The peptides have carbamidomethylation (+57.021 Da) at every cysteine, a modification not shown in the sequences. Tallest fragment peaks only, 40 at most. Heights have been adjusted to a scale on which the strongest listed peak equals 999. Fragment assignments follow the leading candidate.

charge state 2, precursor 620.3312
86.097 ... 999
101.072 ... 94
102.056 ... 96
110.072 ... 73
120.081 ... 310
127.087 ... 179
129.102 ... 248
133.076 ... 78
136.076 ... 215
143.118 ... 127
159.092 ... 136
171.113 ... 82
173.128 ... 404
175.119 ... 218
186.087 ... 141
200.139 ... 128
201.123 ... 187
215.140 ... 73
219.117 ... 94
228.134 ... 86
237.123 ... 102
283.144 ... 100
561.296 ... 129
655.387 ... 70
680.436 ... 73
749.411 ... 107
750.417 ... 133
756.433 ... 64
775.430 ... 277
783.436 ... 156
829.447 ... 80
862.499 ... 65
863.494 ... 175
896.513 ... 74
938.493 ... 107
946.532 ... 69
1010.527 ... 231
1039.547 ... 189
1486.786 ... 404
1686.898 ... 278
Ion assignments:
175.119  y1 +R
561.296  y5
775.430  y7 +TI
938.493  y8 +Y
1039.547  y9 +T
201.123  b2 +SI
173.128  a2
86.097  immonium L/I
136.076  immonium Y
Best match: SITYTISDLAR - 0.99
PTMs: none
Chemical formula: C54H90N14O19
Monoisotopic mass: 1238.6507 Da
Precursor error: -2.3 ppm
Bonds covered: 5 of 10
Precursor neutral mass: 1238.648 Da
Residues the ladder does not order: S1-I2, T5-I6, S7-A10

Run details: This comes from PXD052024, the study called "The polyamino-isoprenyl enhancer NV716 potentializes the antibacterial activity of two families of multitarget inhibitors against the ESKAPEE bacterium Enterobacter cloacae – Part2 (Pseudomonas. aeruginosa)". The sample material stems from Pseudomonas aeruginosa BWHPSA046. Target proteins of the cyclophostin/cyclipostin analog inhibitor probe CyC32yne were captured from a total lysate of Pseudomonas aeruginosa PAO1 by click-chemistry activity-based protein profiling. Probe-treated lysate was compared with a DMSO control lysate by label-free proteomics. Sample conditions: strain: PAO1; material: total cell lysate; extract: streptavidin enrichment of desthiobiotin-clicked proteins. Proteolytic enzyme: trypsin. What were the spectra measured on? Q Exactive Plus. These are deconvoluted peaks, so an ion of higher charge, the precursor included, can appear at its 1+ m/z.